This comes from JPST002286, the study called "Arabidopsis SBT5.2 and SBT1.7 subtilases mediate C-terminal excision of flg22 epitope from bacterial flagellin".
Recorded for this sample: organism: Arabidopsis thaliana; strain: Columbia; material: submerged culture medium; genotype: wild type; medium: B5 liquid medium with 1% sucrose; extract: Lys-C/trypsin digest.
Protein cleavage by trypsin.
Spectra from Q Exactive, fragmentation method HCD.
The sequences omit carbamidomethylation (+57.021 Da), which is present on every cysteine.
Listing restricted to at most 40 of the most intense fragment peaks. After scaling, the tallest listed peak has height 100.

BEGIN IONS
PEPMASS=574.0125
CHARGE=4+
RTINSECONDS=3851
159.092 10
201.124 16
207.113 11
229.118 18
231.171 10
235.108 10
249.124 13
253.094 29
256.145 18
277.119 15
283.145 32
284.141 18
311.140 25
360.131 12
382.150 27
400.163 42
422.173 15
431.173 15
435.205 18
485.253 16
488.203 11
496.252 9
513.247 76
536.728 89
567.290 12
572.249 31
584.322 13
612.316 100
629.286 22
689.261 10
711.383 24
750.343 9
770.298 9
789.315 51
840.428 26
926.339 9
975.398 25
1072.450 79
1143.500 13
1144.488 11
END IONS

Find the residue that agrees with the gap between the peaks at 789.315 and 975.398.
They sit 186.083 apart, and that matches tryptophan (W) (residue mass 186.079).

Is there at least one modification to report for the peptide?
None to report.

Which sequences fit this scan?
HDFIVVEFYAPWCGHCQK, probability 99%

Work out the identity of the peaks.
- 159.09: W immonium
- 201.12: internal-VE-CO
- 207.11: internal-YA-CO
- 229.12: internal-VE
- 235.11: internal-YA
- 249.12: internal-EF-CO
- 253.09: b2
- 256.15: internal-PW-CO
- 277.12: internal-EF
- 283.15: internal-FY-CO
- 284.14: internal-PW
- 311.14: internal-FY
- 382.15: b3-H2O
- 400.16: b3
- 435.21: y3
- 485.25: a4
- 488.20: y7 2+
- 513.25: b4
- 536.73: y8 2+
- 572.25: y9 2+
- 584.32: a5
- 612.32: b5
- 629.29: y5
- 711.38: b6
- 789.32: y6
- 840.43: b7
- 975.40: y7
- 1072.45: y8

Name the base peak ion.
The ion at m/z 612.316 is b5, corresponding to the first 5 residues (HDFIV), charge 1+.

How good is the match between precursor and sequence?
Theory gives m/z 574.0134; the error is then -1.6 ppm.